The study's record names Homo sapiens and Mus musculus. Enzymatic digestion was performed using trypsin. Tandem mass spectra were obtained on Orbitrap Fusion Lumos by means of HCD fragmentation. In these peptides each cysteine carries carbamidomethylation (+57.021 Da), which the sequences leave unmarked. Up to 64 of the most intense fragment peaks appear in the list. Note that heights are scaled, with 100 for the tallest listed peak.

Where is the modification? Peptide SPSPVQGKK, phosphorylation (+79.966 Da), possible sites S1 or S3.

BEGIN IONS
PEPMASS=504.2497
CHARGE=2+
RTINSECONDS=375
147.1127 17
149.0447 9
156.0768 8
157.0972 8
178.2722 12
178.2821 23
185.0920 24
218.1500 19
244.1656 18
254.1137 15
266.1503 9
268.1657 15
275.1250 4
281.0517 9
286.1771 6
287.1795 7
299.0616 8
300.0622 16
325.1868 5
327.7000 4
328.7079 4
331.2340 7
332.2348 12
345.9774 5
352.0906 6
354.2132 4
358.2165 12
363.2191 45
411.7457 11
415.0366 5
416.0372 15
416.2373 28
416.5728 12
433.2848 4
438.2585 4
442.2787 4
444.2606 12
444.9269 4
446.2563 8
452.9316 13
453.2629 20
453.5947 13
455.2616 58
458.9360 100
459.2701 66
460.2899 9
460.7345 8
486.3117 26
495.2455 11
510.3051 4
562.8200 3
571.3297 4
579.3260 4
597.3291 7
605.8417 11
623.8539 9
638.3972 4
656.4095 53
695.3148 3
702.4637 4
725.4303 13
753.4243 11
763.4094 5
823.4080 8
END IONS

The position is S3, as in SPS[+79.9663]PVQGKK. For b2 at 185.0920, y8++ at 460.7345 and y7 at 823.4080, S3 gives a match and placement on S1 gives none.

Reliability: 99%
Identified fragments: 147.1127 is y1, 157.0972 is a2, 185.0920 is b2, 254.1137 is b3-H3PO4, 325.1868 is int. PVQ, 328.7079 is y6++, 352.0906 is b3, 363.2191 is y7-H3PO4++, 411.7457 is y8-H3PO4++, 442.2787 is y4-H2O, 455.2616 is precursor-H3PO4++, 460.2899 is y4, 460.7345 is y8++, 495.2455 is precursor-H2O++, 510.3051 is int. PVQGK, 656.4095 is y6, 725.4303 is y7-H3PO4, 763.4094 is b8-H3PO4, 823.4080 is y7